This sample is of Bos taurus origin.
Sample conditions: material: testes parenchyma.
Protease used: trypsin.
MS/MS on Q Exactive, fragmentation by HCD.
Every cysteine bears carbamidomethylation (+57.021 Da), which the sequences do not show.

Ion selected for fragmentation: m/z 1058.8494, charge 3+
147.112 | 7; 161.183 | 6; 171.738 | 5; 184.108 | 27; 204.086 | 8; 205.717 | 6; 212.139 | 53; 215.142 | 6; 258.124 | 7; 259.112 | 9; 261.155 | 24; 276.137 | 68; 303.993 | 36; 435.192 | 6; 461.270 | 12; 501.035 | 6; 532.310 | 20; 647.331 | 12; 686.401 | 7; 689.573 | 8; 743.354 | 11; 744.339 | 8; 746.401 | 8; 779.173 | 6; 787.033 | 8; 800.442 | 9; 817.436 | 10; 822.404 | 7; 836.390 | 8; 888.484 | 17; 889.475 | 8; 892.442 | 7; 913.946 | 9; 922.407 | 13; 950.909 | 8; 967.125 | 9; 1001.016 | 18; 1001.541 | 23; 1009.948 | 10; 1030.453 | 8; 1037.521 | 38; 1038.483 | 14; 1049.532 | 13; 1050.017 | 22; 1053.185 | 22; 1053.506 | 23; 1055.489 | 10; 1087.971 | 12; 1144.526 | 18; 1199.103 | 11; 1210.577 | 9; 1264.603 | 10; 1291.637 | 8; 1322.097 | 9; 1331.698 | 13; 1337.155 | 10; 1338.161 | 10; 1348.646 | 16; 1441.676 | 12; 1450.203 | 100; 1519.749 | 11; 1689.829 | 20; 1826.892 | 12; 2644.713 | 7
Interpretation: M(+15.99)KPEFESAAEVLHGEGDSSGVLAAVDATVNK
Match confidence: 99%
PTMs: oxidation on M1
Elemental formula: C135H216N36O50S
Calculated monoisotopic mass: 3173.5187 Da
Precursor mass error: +2.4 ppm
Bonds covered: 15 of 30
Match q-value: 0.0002
Species: Bos taurus
Measured neutral mass: 3173.526 Da
Stretches of unproven order: M1-K2, P3-E4, F5-E6, S7-L12, G14-E15, G16-D17, S18-L22, T28-V29
Peak labels: 147.112 -> y1, 261.155 -> y2, 461.270 -> y4, 532.310 -> y5, 647.331 -> y6, 746.401 -> y7, 817.436 -> y8, 888.484 -> y9, 1331.698 -> y14, 1689.829 -> y18, 1826.892 -> y19, 913.946 -> y19²⁺, 1199.103 -> y25²⁺, 1337.155 -> y27²⁺, 1450.203 -> y29²⁺, 276.137 -> b2, 1348.646 -> b12, 743.354 -> b13²⁺, 836.390 -> b15²⁺, 922.407 -> b17²⁺, 1264.603 -> b25²⁺, 1322.097 -> b26²⁺, 1441.676 -> y29-NH3²⁺, 212.139 -> b2-CH4SO, 258.124 -> b2-H2O, 259.112 -> b2-NH3, 1053.185 -> precursor-NH3³⁺